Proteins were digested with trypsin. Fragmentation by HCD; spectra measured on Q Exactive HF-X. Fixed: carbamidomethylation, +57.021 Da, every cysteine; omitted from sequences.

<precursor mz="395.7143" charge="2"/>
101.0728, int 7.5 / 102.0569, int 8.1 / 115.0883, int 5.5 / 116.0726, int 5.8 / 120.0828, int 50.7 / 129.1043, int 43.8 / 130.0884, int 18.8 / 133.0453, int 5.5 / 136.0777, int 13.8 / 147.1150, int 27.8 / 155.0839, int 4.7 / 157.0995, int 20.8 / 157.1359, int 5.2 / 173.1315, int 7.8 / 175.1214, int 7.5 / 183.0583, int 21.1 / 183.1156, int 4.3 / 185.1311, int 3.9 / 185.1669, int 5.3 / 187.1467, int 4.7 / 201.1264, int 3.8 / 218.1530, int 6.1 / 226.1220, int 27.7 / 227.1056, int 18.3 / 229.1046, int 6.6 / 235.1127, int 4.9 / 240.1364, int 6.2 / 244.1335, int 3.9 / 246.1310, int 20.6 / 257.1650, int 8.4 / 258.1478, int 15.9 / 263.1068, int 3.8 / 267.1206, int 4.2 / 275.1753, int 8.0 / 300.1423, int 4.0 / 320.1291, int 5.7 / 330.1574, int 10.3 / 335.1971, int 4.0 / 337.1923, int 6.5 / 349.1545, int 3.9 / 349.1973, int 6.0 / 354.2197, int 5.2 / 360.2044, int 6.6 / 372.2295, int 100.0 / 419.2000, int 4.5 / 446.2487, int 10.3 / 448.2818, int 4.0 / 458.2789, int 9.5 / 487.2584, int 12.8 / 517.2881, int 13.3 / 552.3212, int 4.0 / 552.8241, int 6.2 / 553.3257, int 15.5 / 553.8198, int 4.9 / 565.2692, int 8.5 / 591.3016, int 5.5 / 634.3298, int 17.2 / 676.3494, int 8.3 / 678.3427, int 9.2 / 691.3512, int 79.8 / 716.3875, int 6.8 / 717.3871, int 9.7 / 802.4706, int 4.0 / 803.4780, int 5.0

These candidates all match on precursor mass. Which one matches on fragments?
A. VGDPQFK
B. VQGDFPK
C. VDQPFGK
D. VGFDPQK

D = VGFDPQK. Matched b and y ion counts: 4 for A, 2 for B, 2 for C and 9 for D.

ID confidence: 99%
Fragment assignments: [(147.1150, "y1"), (275.1753, "y2"), (372.2295, "y3"), (487.2584, "y4"), (244.1335, "y4 2+"), (634.3298, "y5"), (691.3512, "y6"), (157.0995, "b2"), (419.2000, "b4"), (130.0884, "y1-NH3"), (257.1650, "y2-H2O"), (258.1478, "y2-NH3"), (354.2197, "y3-H2O"), (129.1043, "a2"), (226.1220, "internal PQ"), (235.1127, "internal FD-CO"), (263.1068, "internal FD"), (320.1291, "internal GFD"), (101.0728, "immonium Q"), (120.0828, "immonium F")]